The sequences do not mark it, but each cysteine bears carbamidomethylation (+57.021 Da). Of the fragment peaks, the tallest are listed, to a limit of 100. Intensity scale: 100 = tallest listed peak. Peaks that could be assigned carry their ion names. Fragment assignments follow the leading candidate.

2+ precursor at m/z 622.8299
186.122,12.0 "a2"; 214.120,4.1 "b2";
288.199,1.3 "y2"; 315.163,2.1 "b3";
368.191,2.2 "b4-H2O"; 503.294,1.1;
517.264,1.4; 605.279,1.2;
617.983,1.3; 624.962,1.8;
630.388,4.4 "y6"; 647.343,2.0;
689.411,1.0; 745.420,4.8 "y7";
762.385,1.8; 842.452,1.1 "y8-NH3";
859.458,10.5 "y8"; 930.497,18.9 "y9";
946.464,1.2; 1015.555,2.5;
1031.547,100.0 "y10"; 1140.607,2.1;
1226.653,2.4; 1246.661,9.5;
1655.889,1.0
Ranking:
- NVTANDSAAIIR - confident, 99%
Modifications: none
Elemental formula: C51H89N17O19
Calculated monoisotopic mass: 1243.6521 Da
Precursor mass error: -5.5 ppm
Protein's organism: Pseudomonas fluorescens
Order taken from the database: N1-V2, S7-I10, I11-R12

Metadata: This sample is of Pseudomonas fluorescens origin. Sample conditions: material: cells; medium: BHI broth; time: 24 h growth; extract: whole-cell lysate, tryptic digest. The protease here was trypsin. Spectra were acquired on TripleTOF 6600.